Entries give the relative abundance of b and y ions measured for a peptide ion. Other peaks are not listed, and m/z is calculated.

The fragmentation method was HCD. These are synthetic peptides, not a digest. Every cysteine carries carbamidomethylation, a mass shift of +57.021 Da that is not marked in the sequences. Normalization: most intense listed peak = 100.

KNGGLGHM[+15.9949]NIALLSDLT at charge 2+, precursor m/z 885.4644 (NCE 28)
<120.07, 3> [y1]
<233.15, 7> [y2]
<243.15, 3> [b2]
<435.21, 4> [y4]
<463.22, 4> [b9^2+]
<470.27, 4> [b5]
<519.76, 14> [b10^2+]
<527.29, 1> [b6]
<548.29, 6> [y5]
<555.28, 50> [b11^2+]
<611.82, 71> [b12^2+]
<661.38, 4> [y6]
<664.35, 6> [b7]
<668.36, 56> [b13^2+]
<711.88, 16> [b14^2+]
<732.41, 2> [y7]
<769.39, 100> [b15^2+]
<811.39, 4> [b8]
<825.94, 34> [b16^2+]
<925.43, 3> [b9]
<1038.51, 10> [b10]
<1109.55, 10> [b11]
<1222.64, 12> [b12]
<1335.72, 5> [b13]

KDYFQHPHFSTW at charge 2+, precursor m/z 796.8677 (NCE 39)
<205.10, 100> [y1]
<244.13, 73> [b2]
<306.14, 66> [y2]
<393.18, 3> [y3]
<407.19, 31> [b3]
<410.19, 5> [b6^2+]
<456.21, 11> [y7^2+]
<527.25, 18> [b8^2+]
<540.25, 9> [y4]
<554.26, 16> [b4]
<600.78, 6> [b9^2+]
<644.30, 4> [b10^2+]
<677.30, 37> [y5]
<682.32, 19> [b5]
<774.36, 84> [y6]
<819.38, 77> [b6]
<911.42, 11> [y7]
<916.43, 10> [b7]
<1053.49, 7> [b8]

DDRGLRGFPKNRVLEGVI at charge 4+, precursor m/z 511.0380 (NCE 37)
<132.10, 37> [y1]
<231.06, 1> [b2]
<231.17, 2> [y2]
<357.19, 3> [b6^2+]
<385.70, 1> [b7^2+]
<387.16, 1> [b3]
<459.23, 4> [b8^2+]
<471.59, 5> [b12^3+]
<504.61, 2> [b13^3+]
<507.76, 1> [b9^2+]
<542.31, 3> [b14^3+]
<552.33, 1> [y15^3+]
<571.81, 1> [b10^2+]
<585.32, 14> [b15^3+]
<604.33, 100> [b16^3+]
<637.35, 18> [b17^3+]
<706.88, 1> [b12^2+]
<905.99, 2> [b16^2+]

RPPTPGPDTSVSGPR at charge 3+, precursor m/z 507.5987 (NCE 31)
<175.12, 4> [y1]
<226.63, 1> [b4^2+]
<254.16, 8> [b2]
<258.15, 3> [y5^2+]
<272.17, 3> [y2]
<275.16, 1> [b5^2+]
<303.67, 5> [b6^2+]
<329.19, 23> [y3]
<352.20, 4> [b7^2+]
<409.70, 3> [y8^2+]
<409.71, 3> [b8^2+]
<416.23, 100> [y4]
<452.26, 69> [b4]
<458.23, 15> [y9^2+]
<460.24, 11> [b9^2+]
<486.74, 2> [y10^2+]
<503.75, 6> [b10^2+]
<515.29, 39> [y5]
<535.27, 17> [y11^2+]
<553.29, 2> [b11^2+]
<596.80, 2> [b12^2+]
<602.33, 39> [y6]
<606.34, 61> [b6]
<703.37, 27> [y7]
<818.40, 37> [y8]
<818.42, 37> [b8]
<915.45, 8> [y9]
<919.46, 7> [b9]
<972.47, 11> [y10]
<1006.50, 12> [b10]
<1069.53, 1> [y11]
<1105.56, 1> [b11]

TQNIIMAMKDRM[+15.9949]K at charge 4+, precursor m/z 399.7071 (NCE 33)
<147.11, 52> [y1]
<230.11, 100> [b2]
<283.14, 3> [y4^2+]
<294.15, 10> [y2]
<344.16, 78> [b3]
<347.19, 14> [y5^2+]
<412.71, 18> [y6^2+]
<448.23, 29> [y7^2+]
<450.25, 5> [y3]
<457.24, 38> [b4]
<513.75, 39> [y8^2+]
<565.28, 23> [y4]
<570.29, 12> [y9^2+]
<693.37, 20> [y5]
<824.41, 15> [y6]
<895.45, 7> [y7]

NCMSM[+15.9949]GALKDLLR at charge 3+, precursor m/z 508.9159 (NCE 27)
<175.12, 5> [y1]
<275.08, 22> [b2]
<288.20, 1> [y2]
<322.71, 3> [y5^2+]
<379.25, 2> [y6^2+]
<401.29, 5> [y3]
<406.12, 2> [b3]
<414.77, 1> [y7^2+]
<443.28, 9> [y8^2+]
<516.31, 8> [y4]
<516.80, 12> [y9^2+]
<560.31, 92> [y10^2+]
<625.83, 100> [y11^2+]
<644.41, 5> [y5]
<697.21, 1> [b6]
<705.85, 16> [y12^2+]
<757.49, 4> [y6]
<828.53, 2> [y7]
<885.55, 5> [y8]
<1119.62, 1> [y10]

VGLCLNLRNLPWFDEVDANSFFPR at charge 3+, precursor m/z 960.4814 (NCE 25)
<175.12, 11> [y1]
<272.17, 39> [y2]
<419.24, 14> [y3]
<520.79, 23> [b9^2+]
<577.33, 29> [b10^2+]
<625.86, 19> [b11^2+]
<653.34, 20> [y5]
<718.90, 29> [b12^2+]
<767.38, 23> [y6]
<792.43, 21> [b13^2+]
<838.42, 35> [y7]
<849.94, 13> [b14^2+]
<863.90, 73> [y14^2+]
<914.46, 31> [b15^2+]
<926.52, 10> [b8]
<953.45, 86> [y8]
<964.00, 17> [b16^2+]
<977.46, 8> [y16^2+]
<1040.57, 13> [b9]
<1052.52, 47> [y9]
<1055.51, 16> [y17^2+]
<1057.03, 9> [b18^2+]
<1153.65, 100> [b10]
<1169.07, 24> [y19^2+]
<1181.56, 21> [y10]
<1225.62, 19> [y20^2+]
<1231.10, 11> [b21^2+]
<1296.59, 56> [y11]
<1436.78, 16> [b12]
<1443.65, 30> [y12]
<1726.79, 14> [y14]

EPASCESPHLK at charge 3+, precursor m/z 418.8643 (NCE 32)
<147.11, 36> [y1]
<199.13, 2> [y3^2+]
<227.10, 2> [b2]
<247.66, 18> [y4^2+]
<260.20, 41> [y2]
<291.17, 10> [y5^2+]
<397.26, 56> [y3]
<435.71, 56> [y7^2+]
<479.23, 28> [y8^2+]
<494.31, 100> [y4]
<514.75, 7> [y9^2+]
<545.20, 4> [b5]
<581.34, 74> [y5]
<710.38, 98> [y6]
<870.41, 36> [y7]
<957.45, 12> [y8]

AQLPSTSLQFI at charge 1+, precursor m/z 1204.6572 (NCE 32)
<132.10, 9> [y1]
<200.10, 77> [b2]
<279.17, 7> [y2]
<313.19, 43> [b3]
<407.23, 15> [y3]
<410.24, 7> [b4]
<497.27, 6> [b5]
<520.31, 3> [y4]
<598.32, 13> [b6]
<607.34, 3> [y5]
<685.35, 43> [b7]
<708.39, 3> [y6]
<798.44, 29> [b8]
<892.48, 100> [y8]
<926.49, 21> [b9]
<1005.56, 24> [y9]
<1073.56, 14> [b10]

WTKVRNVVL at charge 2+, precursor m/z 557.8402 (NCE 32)
<132.10, 26> [y1]
<231.17, 20> [y2]
<288.13, 16> [b2]
<393.22, 11> [b6^2+]
<414.28, 12> [y7^2+]
<442.76, 49> [b7^2+]
<464.80, 11> [y8^2+]
<492.29, 37> [b8^2+]
<515.30, 6> [b4]
<600.38, 17> [y5]
<699.45, 58> [y6]
<785.44, 11> [b6]
<827.55, 100> [y7]
<884.51, 32> [b7]
<928.59, 82> [y8]
<983.58, 18> [b8]

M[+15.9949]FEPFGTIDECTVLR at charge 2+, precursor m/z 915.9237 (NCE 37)
<175.12, 32> [y1]
<288.20, 11> [y2]
<295.11, 87> [b2]
<387.27, 7> [y3]
<424.15, 70> [b3]
<488.32, 9> [y4]
<521.21, 1> [b4]
<648.35, 26> [y5]
<704.35, 2> [y12^2+]
<777.39, 73> [y6]
<892.42, 41> [y7]
<1005.50, 25> [y8]
<1106.55, 16> [y9]
<1163.57, 54> [y10]
<1310.64, 22> [y11]
<1407.69, 100> [y12]
<1536.74, 5> [y13]
<1683.80, 1> [y14]

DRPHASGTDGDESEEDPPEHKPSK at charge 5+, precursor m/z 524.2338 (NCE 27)
<147.11, 1> [y1]
<253.63, 1> [b4^2+]
<272.14, 3> [b2]
<289.15, 2> [b5^2+]
<298.68, 1> [y5^2+]
<307.17, 2> [y8^3+]
<331.20, 5> [y3]
<332.15, 1> [b10^3+]
<332.66, 1> [b6^2+]
<361.17, 1> [b7^2+]
<370.49, 1> [b11^3+]
<411.70, 2> [b8^2+]
<411.73, 4> [y7^2+]
<413.51, 1> [b12^3+]
<442.52, 1> [b13^3+]
<459.29, 2> [y4]
<460.25, 100> [y8^2+]
<460.55, 5> [y12^3+]
<469.21, 15> [b9^2+]
<497.72, 25> [b10^2+]
<506.25, 5> [b4]
<517.77, 9> [y9^2+]
<555.23, 73> [b11^2+]
<577.28, 4> [b5]
<582.29, 19> [y10^2+]
<596.35, 2> [y5]
<619.76, 37> [b12^2+]
<646.81, 18> [y11^2+]
<663.27, 9> [b13^2+]
<690.33, 30> [y12^2+]
<721.34, 1> [b7]
<725.39, 1> [y6]
<727.79, 4> [b14^2+]
<754.85, 3> [y13^2+]
<822.45, 4> [y7]
<919.50, 11> [y8]
<937.41, 1> [b9]
<1109.46, 1> [b11]